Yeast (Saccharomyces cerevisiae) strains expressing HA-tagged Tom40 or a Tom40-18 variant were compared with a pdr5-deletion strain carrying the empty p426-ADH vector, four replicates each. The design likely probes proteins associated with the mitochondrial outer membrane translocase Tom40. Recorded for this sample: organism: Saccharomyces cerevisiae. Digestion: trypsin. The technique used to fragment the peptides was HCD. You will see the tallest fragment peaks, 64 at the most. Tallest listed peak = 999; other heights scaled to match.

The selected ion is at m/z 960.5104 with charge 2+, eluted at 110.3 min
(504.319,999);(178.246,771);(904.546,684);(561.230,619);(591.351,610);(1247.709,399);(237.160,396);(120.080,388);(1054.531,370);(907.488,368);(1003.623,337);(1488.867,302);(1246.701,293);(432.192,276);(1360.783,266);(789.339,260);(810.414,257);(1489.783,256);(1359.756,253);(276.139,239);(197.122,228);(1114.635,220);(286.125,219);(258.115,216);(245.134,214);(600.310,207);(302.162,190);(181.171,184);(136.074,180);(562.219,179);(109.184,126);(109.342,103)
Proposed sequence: (ac)-GGFQELDQVSLLSPFLK
Posterior probability: 85%
Mods: acetylation on the N-terminus
Error: +1.2 ppm
Share of listed intensity explained: 50%
Bond coverage: 8 of 16
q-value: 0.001
Interpreted peaks: y4 at 504.319, y8 at 904.546, b5 at 561.230, y5 at 591.351, y11 iso1 at 1247.709, immonium F at 120.080, y9 at 1003.623, y11 at 1246.701, b4 at 432.192, b7 at 789.339, a3 at 276.139, y10-NH3 at 1114.635